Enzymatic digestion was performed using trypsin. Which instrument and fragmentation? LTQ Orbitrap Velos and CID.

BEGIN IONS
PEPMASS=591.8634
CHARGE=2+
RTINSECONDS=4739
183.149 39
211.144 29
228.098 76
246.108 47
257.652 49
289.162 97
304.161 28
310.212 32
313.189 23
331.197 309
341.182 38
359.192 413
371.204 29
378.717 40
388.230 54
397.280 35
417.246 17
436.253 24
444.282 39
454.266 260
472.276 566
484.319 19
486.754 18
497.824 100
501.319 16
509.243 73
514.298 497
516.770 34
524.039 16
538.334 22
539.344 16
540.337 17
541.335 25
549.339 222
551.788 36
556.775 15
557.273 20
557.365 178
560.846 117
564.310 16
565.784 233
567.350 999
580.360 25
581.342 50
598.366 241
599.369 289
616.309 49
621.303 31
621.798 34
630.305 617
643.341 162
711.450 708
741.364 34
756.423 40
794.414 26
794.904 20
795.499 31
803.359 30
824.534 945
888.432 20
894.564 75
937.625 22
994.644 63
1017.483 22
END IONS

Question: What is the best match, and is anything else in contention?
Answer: TSGILIPIVGGR
Assignment confidence: 0.99
Could also be: nothing close

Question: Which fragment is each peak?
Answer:
- int IP-CO, 183.149
- int IP, 211.144
- b3-H2O, 228.098
- b3, 246.108
- y3, 289.162
- int PIV, 310.212
- a4, 331.197
- b4-H2O, 341.182
- b4, 359.192
- y4-NH3, 371.204
- y4, 388.230
- int GILI, 397.280
- a5, 444.282
- b5-H2O, 454.266
- b5, 472.276
- y10^2+, 497.824
- y5, 501.319
- y11^2+, 541.335
- b6-H2O, 567.350
- y6-NH3, 581.342
- y6, 598.366
- y7, 711.450
- b8, 795.499
- y8, 824.534
- b9, 894.564
- y9, 937.625
- y10, 994.644

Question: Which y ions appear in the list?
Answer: y3, y4, y5, y6, y7, y8, y9, y10 and y11.

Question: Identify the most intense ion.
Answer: You are looking at b6-H2O at m/z 567.350, which corresponds to the first 6 residues (TSGILI), charge 1+ after loss of water.